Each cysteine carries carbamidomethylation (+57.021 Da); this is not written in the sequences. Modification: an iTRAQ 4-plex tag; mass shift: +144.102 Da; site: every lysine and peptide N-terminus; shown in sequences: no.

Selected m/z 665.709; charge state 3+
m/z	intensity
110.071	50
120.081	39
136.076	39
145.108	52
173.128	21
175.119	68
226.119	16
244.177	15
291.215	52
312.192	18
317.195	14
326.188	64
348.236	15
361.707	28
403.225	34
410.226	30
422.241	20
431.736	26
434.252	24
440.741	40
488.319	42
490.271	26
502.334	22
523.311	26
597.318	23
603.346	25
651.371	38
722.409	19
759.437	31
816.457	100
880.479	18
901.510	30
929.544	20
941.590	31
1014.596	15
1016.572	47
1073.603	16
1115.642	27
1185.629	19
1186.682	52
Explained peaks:
175.12	y1
488.32	y4
603.35	y5
759.44	y7
816.46	y8
929.54	y9
1016.57	y10
1115.64	y11
410.23	b2
523.31	b3
651.37	b4
326.19	b4++
722.41	b5
361.71	b5++
880.48	b7
440.74	b7++
490.27	b8++
403.23	b6-H2O++
431.74	b7-H2O++
110.07	Imm-H
145.11	intact tag
Sequences that fit:
- QHLQATGVSLGGVDLTVR [99%]
Modified residues: only the fixed ones
Share of listed intensity explained: 63%
Bond coverage: 12 of 17
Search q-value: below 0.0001
Observed mass: 1994.105 Da
Order not shown by the fragments: Q1-H2, T6-G7, G12-V13, L15-V17

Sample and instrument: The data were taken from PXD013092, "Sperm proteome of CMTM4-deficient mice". The sample was taken from Mus musculus. Sample conditions: material: sperm; itraq mix: Cmtm4 knockout and wild type. Proteolytic enzyme: trypsin. For these measurements the instrument was Q Exactive.